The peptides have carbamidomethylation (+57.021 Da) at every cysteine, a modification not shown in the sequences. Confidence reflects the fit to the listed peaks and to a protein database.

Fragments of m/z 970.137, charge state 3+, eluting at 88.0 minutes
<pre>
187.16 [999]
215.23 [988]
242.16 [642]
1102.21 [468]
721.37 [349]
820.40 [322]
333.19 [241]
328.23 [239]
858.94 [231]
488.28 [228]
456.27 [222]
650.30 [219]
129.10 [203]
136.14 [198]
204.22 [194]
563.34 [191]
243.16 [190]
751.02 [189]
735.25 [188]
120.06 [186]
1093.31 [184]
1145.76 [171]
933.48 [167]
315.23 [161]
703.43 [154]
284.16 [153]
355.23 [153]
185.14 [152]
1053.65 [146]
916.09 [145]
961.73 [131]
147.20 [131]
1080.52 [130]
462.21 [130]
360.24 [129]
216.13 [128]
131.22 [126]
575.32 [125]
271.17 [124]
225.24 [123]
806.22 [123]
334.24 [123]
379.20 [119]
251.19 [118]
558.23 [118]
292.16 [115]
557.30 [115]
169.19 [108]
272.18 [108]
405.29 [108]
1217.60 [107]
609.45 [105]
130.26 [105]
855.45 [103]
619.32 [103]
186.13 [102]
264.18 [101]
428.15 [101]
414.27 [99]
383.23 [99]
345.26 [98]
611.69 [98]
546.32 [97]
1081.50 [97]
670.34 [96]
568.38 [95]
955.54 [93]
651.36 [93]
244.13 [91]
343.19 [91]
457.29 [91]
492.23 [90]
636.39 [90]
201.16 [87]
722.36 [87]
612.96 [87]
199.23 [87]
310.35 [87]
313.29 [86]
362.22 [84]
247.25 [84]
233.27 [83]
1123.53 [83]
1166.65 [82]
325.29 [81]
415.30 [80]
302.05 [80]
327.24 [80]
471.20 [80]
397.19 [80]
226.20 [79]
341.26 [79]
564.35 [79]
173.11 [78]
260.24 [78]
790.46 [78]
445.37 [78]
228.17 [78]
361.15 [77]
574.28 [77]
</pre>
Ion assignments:
147.20 → y1 +K
204.22 → y2 +G
333.19 → y3 +E
462.21 → y4 +E
563.34 → y5 +T
650.30 → y6 +S
721.37 → y7 +A
820.40 → y8 +V
933.48 → y9 +I
1080.52 → y10 +F
1217.60 → y11 +H
609.45 → y11++
751.02 → y13++ +PW
858.94 → y15++ +SQ(deam)
916.09 → y16++ +N
1053.65 → y19++ +SST
1102.21 → y20++ +P
1145.76 → y21++ +S
215.23 → b2 +TL
328.23 → b3 +L
456.27 → b4 +Q
619.32 → b5 +Y
129.10 → y1-H2O
187.16 → a2
120.06 → imm. F
136.14 → imm. Y
457.29 → b4 iso1
564.35 → y5 iso1
651.36 → y6 iso1
722.36 → y7 iso1
1081.50 → y10 iso1
Putative IDs:
  TLLQYSPSSTNSQ(deam)PWHFIVASTEEGK - 0.75
  TLLQYSPSSTN(deam)SQPWHFIVASTEEGK - 0.20
The site of the modification is ambiguous.

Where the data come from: Sample conditions: organism: Salmonella enterica serovar Typhimurium; material: cells; medium: M9CA medium with glucose. Proteolytic enzyme: trypsin. Instrument | Orbitrap Fusion Lumos. Fragments were measured at unit resolution, so match them within 0.5 m/z.